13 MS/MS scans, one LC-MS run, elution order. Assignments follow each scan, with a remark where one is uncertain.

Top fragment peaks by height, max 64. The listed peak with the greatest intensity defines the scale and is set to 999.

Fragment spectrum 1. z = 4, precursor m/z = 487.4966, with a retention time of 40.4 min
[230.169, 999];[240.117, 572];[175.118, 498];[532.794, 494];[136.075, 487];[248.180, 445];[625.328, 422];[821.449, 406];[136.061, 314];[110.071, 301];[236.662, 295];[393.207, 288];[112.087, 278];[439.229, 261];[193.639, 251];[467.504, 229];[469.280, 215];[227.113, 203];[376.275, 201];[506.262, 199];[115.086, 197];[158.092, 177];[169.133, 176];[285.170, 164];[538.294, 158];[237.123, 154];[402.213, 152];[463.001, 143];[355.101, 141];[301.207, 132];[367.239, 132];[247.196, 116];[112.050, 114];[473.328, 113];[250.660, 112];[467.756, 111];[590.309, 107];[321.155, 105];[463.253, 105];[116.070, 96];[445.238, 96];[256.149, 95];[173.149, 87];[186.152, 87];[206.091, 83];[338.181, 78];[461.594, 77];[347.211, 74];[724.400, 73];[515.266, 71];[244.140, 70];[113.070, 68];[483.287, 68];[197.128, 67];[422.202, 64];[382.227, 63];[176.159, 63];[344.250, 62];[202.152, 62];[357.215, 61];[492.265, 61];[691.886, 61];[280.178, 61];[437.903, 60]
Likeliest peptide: [+229.1629]-RNS[+79.9663]TDSRPVSVTYR
Reliability: very likely, 90%
Close rivals: [+229.1629]-RNST[+79.9663]DSRPVSVTYR (long shot, 10%)
Peak assignments, taking the likeliest candidate:
- 230.169: tag ion
- 175.118: y1
- 532.794: y9^2+
- 136.075: imm Y
- 625.328: y5
- 821.449: y7
- 393.207: b5-98^2+
- 112.087: imm R-17
- 439.229: y3
- 193.639: b1^2+
- 158.092: y1-17
- 285.170: b3-98^2+
- 538.294: y4
- 463.001: parent-98^4+
- 250.660: b2^2+
- 590.309: y10^2+
- 321.155: y2-17
- 463.253: parent-98^4+ 13C
- 338.181: y2
- 724.400: y6
- 483.287: b2-17
- 422.202: y3-17

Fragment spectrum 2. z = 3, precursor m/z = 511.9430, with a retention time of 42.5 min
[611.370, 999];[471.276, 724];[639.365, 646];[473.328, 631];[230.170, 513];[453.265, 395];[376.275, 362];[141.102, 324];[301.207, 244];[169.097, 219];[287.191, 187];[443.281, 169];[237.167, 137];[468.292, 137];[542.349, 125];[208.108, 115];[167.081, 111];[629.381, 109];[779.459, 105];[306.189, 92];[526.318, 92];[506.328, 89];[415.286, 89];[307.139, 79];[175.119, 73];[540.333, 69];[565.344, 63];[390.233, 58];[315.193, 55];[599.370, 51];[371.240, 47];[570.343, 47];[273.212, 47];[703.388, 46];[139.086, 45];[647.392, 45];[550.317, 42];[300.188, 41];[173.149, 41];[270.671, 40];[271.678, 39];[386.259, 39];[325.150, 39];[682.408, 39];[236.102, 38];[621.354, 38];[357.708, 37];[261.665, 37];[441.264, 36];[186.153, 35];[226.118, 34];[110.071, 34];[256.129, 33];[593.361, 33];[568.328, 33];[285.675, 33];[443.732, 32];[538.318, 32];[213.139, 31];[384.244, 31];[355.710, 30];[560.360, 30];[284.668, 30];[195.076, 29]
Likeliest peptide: [+229.1629]-GPSPAPASS[+79.9663]PK[+229.1629]
Reliability: very likely, 85%
Close rivals: [+229.1629]-GPSPAPAS[+79.9663]SPK[+229.1629] (long shot, 15%)
Peak assignments, taking the likeliest candidate:
- 611.370: a5
- 471.276: b3
- 639.365: b5
- 473.328: y2
- 230.170: tag ion
- 453.265: b3-18
- 376.275: y1
- 141.102: internal-PA-28
- 169.097: internal-PA
- 287.191: b1
- 443.281: a3
- 237.167: y2^2+
- 542.349: y3-98
- 629.381: y4-98
- 540.333: a4
- 315.193: y4-98^2+
- 550.317: b4-18
- 271.678: y3-98^2+
- 621.354: b5-18
- 256.129: internal-SPA
- 568.328: b4
- 384.244: b2

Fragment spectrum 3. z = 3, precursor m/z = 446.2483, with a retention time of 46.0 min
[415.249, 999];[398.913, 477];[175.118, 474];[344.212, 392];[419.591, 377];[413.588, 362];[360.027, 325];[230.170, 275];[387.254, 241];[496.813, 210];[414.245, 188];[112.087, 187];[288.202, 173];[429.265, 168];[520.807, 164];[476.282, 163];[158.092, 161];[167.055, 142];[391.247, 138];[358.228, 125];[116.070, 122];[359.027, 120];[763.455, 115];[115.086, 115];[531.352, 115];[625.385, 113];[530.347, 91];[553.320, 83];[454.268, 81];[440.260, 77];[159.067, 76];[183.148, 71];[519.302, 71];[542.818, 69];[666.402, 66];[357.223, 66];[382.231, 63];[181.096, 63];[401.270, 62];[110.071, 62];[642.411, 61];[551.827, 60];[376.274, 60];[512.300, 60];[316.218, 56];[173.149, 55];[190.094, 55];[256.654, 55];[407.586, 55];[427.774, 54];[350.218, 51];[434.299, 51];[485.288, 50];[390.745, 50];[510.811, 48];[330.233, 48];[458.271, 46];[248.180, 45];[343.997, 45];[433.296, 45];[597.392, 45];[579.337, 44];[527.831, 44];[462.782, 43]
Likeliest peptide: [+229.1629]-NAPLRTS[+79.9663]IR
Reliability: very likely, 90%
Close rivals: [+229.1629]-NAPLRT[+79.9663]SIR (long shot, 5%)
Peak assignments, taking the likeliest candidate:
- 415.249: b2
- 175.118: y1
- 344.212: b1
- 413.588: parent-98^3+
- 230.170: tag ion
- 387.254: a2
- 112.087: imm R-17
- 288.202: y2
- 476.282: b7-98^2+
- 158.092: y1-17
- 391.247: b5^2+
- 625.385: b4
- 357.223: y3-98
- 512.300: b3
- 316.218: a1
- 458.271: y4-98
- 597.392: a4

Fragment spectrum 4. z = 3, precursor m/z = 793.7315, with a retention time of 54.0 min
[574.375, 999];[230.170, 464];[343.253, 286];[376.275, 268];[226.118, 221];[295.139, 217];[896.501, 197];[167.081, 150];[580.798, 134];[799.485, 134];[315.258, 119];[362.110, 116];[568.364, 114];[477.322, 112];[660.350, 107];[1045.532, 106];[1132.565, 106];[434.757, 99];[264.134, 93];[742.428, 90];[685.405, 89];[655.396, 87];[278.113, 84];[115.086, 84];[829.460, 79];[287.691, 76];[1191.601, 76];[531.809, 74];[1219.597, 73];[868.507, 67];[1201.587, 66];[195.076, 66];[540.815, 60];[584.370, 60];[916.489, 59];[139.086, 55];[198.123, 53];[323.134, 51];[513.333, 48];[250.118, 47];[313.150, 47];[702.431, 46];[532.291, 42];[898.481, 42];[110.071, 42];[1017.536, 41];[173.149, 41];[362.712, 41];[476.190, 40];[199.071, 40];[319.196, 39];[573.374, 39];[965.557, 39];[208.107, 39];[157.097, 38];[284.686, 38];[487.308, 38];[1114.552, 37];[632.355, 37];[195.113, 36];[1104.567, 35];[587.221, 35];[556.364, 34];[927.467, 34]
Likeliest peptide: [+229.1629]-LPQSSSSESSPPS[+79.9663]PQPTK[+229.1629]
Reliability: near certain, 99%
Peak assignments:
- 574.375: y3
- 230.170: tag ion
- 343.253: b1
- 376.275: y1
- 226.118: internal-PQ
- 295.139: internal-PQS-18
- 580.798: y8^2+
- 799.485: y5
- 315.258: a1
- 362.110: internal-PPS[+79.9663]
- 568.364: b3
- 477.322: y2
- 1045.532: b8
- 1132.565: b9
- 434.757: y6-98^2+
- 742.428: b5
- 685.405: y4-17
- 655.396: b4
- 829.460: b6
- 287.691: y3^2+
- 1191.601: a10
- 531.809: y8-98^2+
- 1219.597: b10
- 868.507: y6-98
- 1201.587: b10-18
- 916.489: b7
- 198.123: internal-PQ-28
- 313.150: internal-PQS
- 702.431: y4
- 898.481: b7-18
- 1017.536: a8
- 965.557: y7-98
- 1114.552: b9-18
- 195.113: internal-PP
- 1104.567: a9
- 587.221: internal-PPS[+79.9663]PQ
- 556.364: y3-18

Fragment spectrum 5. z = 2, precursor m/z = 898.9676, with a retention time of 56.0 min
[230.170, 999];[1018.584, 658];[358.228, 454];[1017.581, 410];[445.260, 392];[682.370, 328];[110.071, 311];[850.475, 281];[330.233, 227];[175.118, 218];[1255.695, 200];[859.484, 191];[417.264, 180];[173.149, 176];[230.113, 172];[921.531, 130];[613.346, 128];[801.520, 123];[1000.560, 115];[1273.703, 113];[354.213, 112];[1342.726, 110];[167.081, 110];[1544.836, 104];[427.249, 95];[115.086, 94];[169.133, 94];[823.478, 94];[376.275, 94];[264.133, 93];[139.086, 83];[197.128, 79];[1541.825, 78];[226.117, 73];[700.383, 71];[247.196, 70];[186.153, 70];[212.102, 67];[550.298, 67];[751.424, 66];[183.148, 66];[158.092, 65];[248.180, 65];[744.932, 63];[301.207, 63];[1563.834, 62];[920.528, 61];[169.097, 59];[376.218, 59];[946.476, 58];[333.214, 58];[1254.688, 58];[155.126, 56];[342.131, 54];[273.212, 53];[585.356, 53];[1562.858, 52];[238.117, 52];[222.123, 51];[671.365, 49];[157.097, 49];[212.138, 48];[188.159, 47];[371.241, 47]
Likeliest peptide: [+229.1629]-QSPAS[+79.9663]PPPLGGGAPVR
Reliability: near certain, 99%
Peak assignments:
- 230.170: tag ion
- 358.228: b1
- 1017.581: y11
- 445.260: b2
- 682.370: b5-98
- 330.233: a1
- 175.118: y1
- 417.264: a2
- 613.346: b4
- 1000.560: y11-17
- 354.213: y3-17
- 427.249: b2-18
- 823.478: y9
- 226.117: internal-GAP
- 158.092: y1-17
- 920.528: y10
- 1254.688: y14-98
- 585.356: a4
- 671.365: y15-98^2+
- 371.241: y3

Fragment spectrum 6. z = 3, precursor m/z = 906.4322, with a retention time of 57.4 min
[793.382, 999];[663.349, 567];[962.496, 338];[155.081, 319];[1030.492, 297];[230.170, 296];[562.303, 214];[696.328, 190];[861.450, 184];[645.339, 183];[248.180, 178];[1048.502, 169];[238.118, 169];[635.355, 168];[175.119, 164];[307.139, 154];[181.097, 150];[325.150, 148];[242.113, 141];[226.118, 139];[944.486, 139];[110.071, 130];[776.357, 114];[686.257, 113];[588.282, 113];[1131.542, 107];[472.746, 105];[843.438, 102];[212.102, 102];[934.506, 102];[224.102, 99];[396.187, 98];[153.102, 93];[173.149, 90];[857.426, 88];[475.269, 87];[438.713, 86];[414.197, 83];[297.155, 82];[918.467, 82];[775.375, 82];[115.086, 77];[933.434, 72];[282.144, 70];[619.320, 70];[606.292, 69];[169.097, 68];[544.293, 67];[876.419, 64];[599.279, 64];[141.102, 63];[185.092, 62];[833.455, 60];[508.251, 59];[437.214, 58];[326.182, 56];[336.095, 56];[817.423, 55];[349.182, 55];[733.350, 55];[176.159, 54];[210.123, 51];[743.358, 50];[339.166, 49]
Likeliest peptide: [+229.1629]-SGTSTPTTPGSTAITPGT[+79.9663]PPSYSSR
Reliability: very likely, 85%
Close rivals: [+229.1629]-SGTSTPTTPGSTAIT[+79.9663]PGTPPSYSSR (long shot, 15%)
Peak assignments, taking the likeliest candidate:
- 793.382: y7
- 663.349: b5
- 962.496: b8
- 155.081: internal-PG
- 1030.492: y10-98
- 230.170: tag ion
- 562.303: b4
- 696.328: y6
- 861.450: b7
- 645.339: b5-18
- 635.355: a5
- 175.119: y1
- 242.113: internal-PGS
- 944.486: b8-18
- 776.357: y7-17
- 1131.542: y11-98
- 843.438: b7-18
- 934.506: a8
- 224.102: internal-PGS-18
- 475.269: b3
- 438.713: y8-98^2+
- 414.197: internal-PGSTA
- 775.375: y7-18
- 933.434: y9-98
- 282.144: internal-PPS
- 544.293: b4-18
- 876.419: y8-98
- 599.279: y5
- 185.092: internal-PS
- 833.455: a7
- 336.095: internal-PGT[+79.9663]
- 349.182: y3

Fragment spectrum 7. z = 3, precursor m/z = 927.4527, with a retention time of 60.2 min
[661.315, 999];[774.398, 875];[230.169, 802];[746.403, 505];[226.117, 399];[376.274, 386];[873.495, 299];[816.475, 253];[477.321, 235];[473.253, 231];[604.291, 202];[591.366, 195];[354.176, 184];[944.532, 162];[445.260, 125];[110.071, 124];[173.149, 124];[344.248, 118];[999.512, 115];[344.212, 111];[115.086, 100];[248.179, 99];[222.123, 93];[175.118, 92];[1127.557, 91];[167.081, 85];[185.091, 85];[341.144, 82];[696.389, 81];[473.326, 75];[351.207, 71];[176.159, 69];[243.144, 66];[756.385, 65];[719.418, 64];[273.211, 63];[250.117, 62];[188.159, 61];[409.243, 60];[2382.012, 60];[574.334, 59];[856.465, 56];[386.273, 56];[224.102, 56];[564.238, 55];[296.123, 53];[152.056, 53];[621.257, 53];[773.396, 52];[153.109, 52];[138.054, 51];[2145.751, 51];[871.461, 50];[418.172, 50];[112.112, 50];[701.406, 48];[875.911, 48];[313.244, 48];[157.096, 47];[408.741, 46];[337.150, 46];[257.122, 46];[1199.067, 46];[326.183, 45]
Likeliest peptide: [+229.1629]-NEMGIPQQTTS[+79.9663]PENAGPQNTK[+229.1629]
Reliability: likely, 70%
Close rivals: [+229.1629]-NEMGIPQQTT[+79.9663]SPENAGPQNTK[+229.1629] (long shot, 15%); [+229.1629]-NEMGIPQQT[+79.9663]TSPENAGPQNTK[+229.1629] (long shot, 10%)
Peak assignments, taking the likeliest candidate:
- 661.315: b4
- 774.398: b5
- 230.169: tag ion
- 746.403: a5
- 226.117: internal-PQ
- 376.274: y1
- 873.495: y6
- 816.475: y5
- 477.321: y2
- 473.253: b2
- 604.291: b3
- 591.366: y3
- 354.176: internal-PQQ
- 944.532: y7
- 445.260: a2
- 999.512: b7
- 344.212: b1
- 1127.557: b8
- 341.144: internal-PEN
- 351.207: y4-18^2+
- 756.385: b5-18
- 719.418: y4
- 574.334: y3-17
- 856.465: y6-17
- 701.406: y4-18
- 408.741: y5^2+
- 257.122: internal-QQ

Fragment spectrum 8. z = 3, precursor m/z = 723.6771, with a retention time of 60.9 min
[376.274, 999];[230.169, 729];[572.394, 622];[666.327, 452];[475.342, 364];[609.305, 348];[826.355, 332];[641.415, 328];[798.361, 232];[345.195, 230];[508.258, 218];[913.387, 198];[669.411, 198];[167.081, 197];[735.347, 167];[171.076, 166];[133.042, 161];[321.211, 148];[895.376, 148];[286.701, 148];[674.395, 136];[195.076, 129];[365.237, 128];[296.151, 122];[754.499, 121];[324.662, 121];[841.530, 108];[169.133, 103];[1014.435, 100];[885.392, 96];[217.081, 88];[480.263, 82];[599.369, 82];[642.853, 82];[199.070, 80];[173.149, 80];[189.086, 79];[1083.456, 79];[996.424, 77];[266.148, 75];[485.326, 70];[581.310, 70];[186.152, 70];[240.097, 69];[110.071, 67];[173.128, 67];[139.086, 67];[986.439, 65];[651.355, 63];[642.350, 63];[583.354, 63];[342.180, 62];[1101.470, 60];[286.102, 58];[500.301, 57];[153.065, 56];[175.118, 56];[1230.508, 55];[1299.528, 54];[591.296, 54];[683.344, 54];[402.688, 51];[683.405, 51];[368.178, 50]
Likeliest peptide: [+229.1629]-DYTGC[+57.0215]STSESLS[+79.9663]PVK[+229.1629]
Reliability: near certain, 99%
Peak assignments:
- 376.274: y1
- 230.169: tag ion
- 572.394: y3
- 666.327: b4
- 475.342: y2
- 609.305: b3
- 826.355: b5
- 641.415: y4-98
- 798.361: a5
- 345.195: b1
- 508.258: b2
- 913.387: b6
- 171.076: internal-ST-18
- 133.042: imm C(cam)
- 321.211: y4-98^2+
- 895.376: b6-18
- 286.701: y3^2+
- 754.499: y5-98
- 841.530: y6-98
- 1014.435: b7
- 885.392: a6
- 217.081: internal-SE
- 480.263: a2
- 199.070: internal-SE-18
- 189.086: internal-ST
- 1083.456: b8-18
- 996.424: b7-18
- 581.310: a3
- 986.439: a7
- 1101.470: b8
- 1230.508: b9
- 1299.528: b10-18
- 591.296: b3-18

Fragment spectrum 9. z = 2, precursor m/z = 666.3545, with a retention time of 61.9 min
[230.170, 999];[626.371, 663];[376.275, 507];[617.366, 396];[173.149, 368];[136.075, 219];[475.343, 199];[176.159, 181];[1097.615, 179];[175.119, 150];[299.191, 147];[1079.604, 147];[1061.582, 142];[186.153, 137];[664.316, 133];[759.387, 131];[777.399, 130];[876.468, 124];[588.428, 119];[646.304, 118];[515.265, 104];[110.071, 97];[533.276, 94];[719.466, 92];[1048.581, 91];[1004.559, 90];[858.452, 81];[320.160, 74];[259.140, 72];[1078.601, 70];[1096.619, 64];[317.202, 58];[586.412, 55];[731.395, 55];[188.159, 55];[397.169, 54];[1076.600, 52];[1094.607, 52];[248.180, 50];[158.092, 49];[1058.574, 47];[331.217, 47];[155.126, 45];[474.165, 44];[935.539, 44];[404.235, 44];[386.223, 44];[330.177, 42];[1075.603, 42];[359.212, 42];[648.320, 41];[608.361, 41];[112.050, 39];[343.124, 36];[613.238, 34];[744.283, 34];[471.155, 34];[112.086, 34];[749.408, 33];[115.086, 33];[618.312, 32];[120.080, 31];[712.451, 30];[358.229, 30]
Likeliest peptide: [+229.1629]-S[+79.9663]SEMLVK[+229.1629]
Reliability: near certain, 98%
Peak assignments:
- 230.170: tag ion
- 376.275: y1
- 617.366: parent-98^2+
- 475.343: y2
- 759.387: b5-98
- 588.428: y3
- 646.304: b4-98
- 515.265: b3-98
- 719.466: y4
- 858.452: b6-98
- 397.169: b1
- 935.539: y6
- 386.223: b2-98
- 613.238: b3
- 744.283: b4

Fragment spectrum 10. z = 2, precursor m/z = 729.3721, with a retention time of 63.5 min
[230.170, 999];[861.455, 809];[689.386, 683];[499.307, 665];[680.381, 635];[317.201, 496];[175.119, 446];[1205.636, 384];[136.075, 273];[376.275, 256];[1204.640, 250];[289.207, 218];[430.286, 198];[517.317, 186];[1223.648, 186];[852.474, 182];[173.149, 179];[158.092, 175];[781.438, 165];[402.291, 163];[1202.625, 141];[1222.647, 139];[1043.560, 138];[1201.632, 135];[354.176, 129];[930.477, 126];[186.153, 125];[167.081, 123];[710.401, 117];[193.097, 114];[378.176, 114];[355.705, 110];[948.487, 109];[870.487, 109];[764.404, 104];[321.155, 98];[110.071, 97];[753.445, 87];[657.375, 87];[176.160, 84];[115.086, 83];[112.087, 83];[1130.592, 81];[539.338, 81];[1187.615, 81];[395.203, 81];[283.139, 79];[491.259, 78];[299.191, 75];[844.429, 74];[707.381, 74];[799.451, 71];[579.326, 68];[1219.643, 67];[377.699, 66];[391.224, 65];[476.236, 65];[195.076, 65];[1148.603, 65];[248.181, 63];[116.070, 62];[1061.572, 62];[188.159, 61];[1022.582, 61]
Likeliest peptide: [+229.1629]-SLS[+79.9663]PGGAALGYR
Reliability: near certain, 99%
Peak assignments:
- 230.170: tag ion
- 861.455: y9
- 499.307: b3-98
- 680.381: parent-98^2+
- 317.201: b1
- 175.119: y1
- 136.075: imm Y
- 289.207: a1
- 430.286: b2
- 852.474: b8-98
- 158.092: y1-17
- 781.438: b7-98
- 402.291: a2
- 1043.560: y11-98
- 354.176: internal-PGGAA
- 930.477: y10-98
- 710.401: b6-98
- 378.176: y3-17
- 764.404: y8
- 321.155: y2-17
- 112.087: imm R-17
- 395.203: y3
- 283.139: internal-PGGA
- 491.259: y4-17
- 844.429: y9-17
- 707.381: y7
- 579.326: y5
- 1022.582: b10-98

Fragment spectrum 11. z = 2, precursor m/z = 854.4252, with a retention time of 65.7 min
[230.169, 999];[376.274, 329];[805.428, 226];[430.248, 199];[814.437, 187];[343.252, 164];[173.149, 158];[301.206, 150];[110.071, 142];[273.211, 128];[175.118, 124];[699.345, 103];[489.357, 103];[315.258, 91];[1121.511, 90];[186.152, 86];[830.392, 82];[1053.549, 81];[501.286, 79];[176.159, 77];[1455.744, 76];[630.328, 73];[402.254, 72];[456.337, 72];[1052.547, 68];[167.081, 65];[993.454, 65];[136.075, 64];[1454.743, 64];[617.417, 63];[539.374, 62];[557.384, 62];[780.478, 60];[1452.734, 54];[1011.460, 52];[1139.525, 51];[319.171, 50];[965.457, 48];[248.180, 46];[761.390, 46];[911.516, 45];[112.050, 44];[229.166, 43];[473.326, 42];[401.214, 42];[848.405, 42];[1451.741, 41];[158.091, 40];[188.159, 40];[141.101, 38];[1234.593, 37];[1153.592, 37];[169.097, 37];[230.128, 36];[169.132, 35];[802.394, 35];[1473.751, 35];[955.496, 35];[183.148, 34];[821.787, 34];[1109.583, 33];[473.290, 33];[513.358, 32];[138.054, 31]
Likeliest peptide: [+229.1629]-AEAES[+79.9663]MYQIK[+229.1629]
Reliability: near certain, 99%
Peak assignments:
- 230.169: tag ion
- 376.274: y1
- 805.428: parent-98^2+
- 430.248: b2
- 301.206: b1
- 273.211: a1
- 699.345: b5-98
- 489.357: y2
- 1121.511: b8-98
- 830.392: b6-98
- 501.286: b3
- 630.328: b4
- 402.254: a2
- 993.454: b7-98
- 136.075: imm Y
- 617.417: y3
- 780.478: y4
- 911.516: y5
- 1234.593: b9-98
- 1109.583: y7-98
- 473.290: a3

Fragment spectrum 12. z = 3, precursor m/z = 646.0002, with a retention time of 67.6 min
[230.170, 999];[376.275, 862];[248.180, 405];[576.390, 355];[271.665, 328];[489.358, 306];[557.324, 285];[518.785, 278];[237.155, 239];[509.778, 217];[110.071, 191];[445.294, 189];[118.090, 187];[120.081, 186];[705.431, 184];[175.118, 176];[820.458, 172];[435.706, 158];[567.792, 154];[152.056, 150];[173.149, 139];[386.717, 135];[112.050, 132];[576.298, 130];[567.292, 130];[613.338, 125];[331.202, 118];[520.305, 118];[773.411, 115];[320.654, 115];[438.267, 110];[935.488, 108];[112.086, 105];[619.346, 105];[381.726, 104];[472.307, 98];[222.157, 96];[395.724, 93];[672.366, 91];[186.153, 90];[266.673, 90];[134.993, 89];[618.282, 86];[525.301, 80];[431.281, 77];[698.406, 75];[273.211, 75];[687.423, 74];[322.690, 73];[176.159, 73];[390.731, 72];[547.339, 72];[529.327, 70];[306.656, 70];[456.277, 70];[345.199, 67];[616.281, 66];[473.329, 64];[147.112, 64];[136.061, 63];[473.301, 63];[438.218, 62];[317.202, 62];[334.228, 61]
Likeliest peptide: [+229.1629]-SRS[+79.9663]FTLDDESLK[+229.1629]
Reliability: near certain, 99%
Peak assignments:
- 230.170: tag ion
- 376.275: y1
- 576.390: y3
- 271.665: b3-98^2+
- 489.358: y2
- 237.155: b2^2+
- 509.778: b7-98^2+
- 120.081: imm F
- 705.431: y4
- 820.458: y5
- 435.706: b5-18^2+
- 567.792: b8-98^2+ 13C
- 567.292: b8-98^2+
- 613.338: parent-98^3+
- 320.654: b3^2+
- 935.488: y6
- 112.086: imm R-17
- 395.724: b5-98^2+
- 687.423: y4-18
- 456.277: b2-17
- 345.199: b4-98^2+
- 616.281: b8^2+
- 473.301: b2
- 317.202: b1

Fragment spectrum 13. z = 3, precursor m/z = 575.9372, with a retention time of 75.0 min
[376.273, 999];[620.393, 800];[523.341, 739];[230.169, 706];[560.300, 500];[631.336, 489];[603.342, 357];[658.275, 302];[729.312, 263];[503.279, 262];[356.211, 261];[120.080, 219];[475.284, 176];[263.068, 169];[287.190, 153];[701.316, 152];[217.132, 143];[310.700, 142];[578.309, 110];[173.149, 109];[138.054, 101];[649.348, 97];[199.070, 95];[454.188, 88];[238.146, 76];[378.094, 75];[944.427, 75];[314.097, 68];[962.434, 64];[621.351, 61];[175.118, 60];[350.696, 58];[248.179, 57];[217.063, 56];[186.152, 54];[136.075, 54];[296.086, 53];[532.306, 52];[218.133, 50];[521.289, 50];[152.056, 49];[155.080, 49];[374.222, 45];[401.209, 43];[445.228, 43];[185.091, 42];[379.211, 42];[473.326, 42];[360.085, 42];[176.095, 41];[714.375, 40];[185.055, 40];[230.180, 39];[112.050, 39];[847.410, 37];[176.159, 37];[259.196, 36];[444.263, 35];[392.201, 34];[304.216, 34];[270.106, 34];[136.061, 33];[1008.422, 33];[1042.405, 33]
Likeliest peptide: [+229.1629]-GS[+79.9663]FGAM[+15.9949]DDPFK[+229.1629]
Reliability: near certain, 99%
Peak assignments:
- 376.273: y1
- 620.393: y3
- 523.341: y2
- 230.169: tag ion
- 560.300: b4-98
- 631.336: b5-98
- 658.275: b4
- 729.312: b5
- 503.279: b3-98
- 356.211: b2-98
- 120.080: imm F
- 263.068: internal-M[+15.9949]D
- 287.190: b1
- 701.316: a5
- 310.700: y3^2+
- 454.188: b2
- 378.094: internal-M[+15.9949]DD
- 259.196: a1
- 1008.422: b8-98
- 1042.405: b8-64

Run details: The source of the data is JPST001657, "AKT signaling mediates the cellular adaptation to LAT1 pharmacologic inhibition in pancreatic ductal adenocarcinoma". In terms of species, the sample is from Homo sapiens. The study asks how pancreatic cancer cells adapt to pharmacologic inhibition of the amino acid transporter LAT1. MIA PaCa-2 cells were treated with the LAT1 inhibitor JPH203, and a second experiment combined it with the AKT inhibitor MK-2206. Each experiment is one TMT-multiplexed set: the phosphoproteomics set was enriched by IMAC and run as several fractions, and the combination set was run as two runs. Proteolysis was carried out with trypsin. The data come from Q Exactive.